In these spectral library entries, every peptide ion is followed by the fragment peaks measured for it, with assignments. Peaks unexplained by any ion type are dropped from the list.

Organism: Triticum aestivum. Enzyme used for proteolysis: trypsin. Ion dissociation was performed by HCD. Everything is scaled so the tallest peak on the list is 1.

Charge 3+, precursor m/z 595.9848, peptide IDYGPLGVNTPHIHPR
* 136.0760 (1.000) = Imm-Y
* 756.4293 (0.455) = y6
* 175.1193 (0.342) = y1
* 971.5187 (0.328) = y8
* 272.1728 (0.304) = y2
* 564.3103 (0.289) = y10++
* 1127.6104 (0.278) = y10
* 229.1187 (0.253) = b2
* 110.0715 (0.240) = Imm-H
* 409.2321 (0.234) = y3
* 201.1238 (0.228) = a2
* 183.1493 (0.227) = internal PL-CO
* 155.0816 (0.160) = internal GP
* 669.3801 (0.150) = y12++
* 857.4763 (0.140) = y7
* 127.0867 (0.135) = internal GP-CO
* 697.8864 (0.134) = y13++
* 770.4217 (0.125) = y14-H2O++
* 268.1669 (0.119) = internal GPL
* 216.0985 (0.109) = internal NT
* 620.8499 (0.107) = y11++
* 378.7195 (0.099) = y6++
* 188.1031 (0.083) = internal NT-CO
* 522.3198 (0.080) = y4
* 659.3822 (0.080) = y5
* 1070.5933 (0.077) = y9
* 211.1445 (0.069) = internal PL
* 1240.7072 (0.059) = y11
Estimated confidence: 99%

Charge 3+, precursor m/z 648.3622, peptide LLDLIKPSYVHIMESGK
* 199.1810 (1.000) = a2
* 129.1026 (0.633) = y1-H2O
* 227.1760 (0.305) = b2
* 110.0715 (0.284) = Imm-H
* 342.2032 (0.277) = b3
* 147.1132 (0.262) = y1
* 130.0866 (0.210) = y1-NH3
* 1247.6123 (0.201) = y11
* 136.0761 (0.186) = Imm-Y
* 551.2498 (0.119) = y5
* 801.3937 (0.106) = y7
* 624.3116 (0.089) = y11++
* 291.1682 (0.083) = y3
* 688.3640 (0.076) = y12++
* 664.3344 (0.068) = y6
* 455.2886 (0.062) = b4
* 401.2008 (0.061) = y7++
* 697.3688 (0.059) = internal PSYVHI
* 204.1348 (0.058) = y2
Estimated confidence: 99%